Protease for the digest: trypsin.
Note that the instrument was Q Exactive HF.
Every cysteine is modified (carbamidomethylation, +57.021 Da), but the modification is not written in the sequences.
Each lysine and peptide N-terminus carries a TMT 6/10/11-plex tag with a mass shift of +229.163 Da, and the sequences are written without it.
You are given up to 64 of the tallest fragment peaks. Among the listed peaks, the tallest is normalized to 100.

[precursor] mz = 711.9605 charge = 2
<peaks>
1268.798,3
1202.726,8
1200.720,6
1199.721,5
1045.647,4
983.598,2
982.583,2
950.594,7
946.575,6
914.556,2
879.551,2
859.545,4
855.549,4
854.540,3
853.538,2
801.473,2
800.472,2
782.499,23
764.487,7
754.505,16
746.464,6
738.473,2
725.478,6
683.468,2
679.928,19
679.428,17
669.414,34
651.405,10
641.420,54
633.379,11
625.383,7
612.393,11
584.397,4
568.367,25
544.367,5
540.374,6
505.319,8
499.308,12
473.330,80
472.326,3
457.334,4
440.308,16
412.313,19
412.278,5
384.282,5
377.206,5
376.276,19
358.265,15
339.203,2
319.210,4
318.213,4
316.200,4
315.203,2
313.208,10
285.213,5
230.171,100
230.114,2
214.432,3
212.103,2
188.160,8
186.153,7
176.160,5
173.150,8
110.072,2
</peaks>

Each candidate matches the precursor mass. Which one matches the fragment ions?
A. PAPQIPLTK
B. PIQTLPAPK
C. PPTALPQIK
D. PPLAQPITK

PIQTLPAPK, labeled B. b and y ion matches: 2 for A, 12 for B, 1 for C and 2 for D.

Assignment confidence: confident, 99%
Peaks accounted for: {"230.171": "tag ion", "473.330": "y(2)", "641.420": "y(4)", "669.414": "b(4)", "568.367": "b(3)", "782.499": "b(5)", "412.313": "a(2)", "376.276": "y(1)", "440.308": "b(2)", "754.505": "y(5)", "358.265": "y(1)-H2O", "651.405": "b(4)-H2O", "950.594": "b(7)", "764.487": "b(5)-H2O", "540.374": "a(3)", "544.367": "y(3)", "855.549": "y(6)", "212.103": "int(QT-H2O)", "230.114": "int(QT)", "879.551": "b(6)"}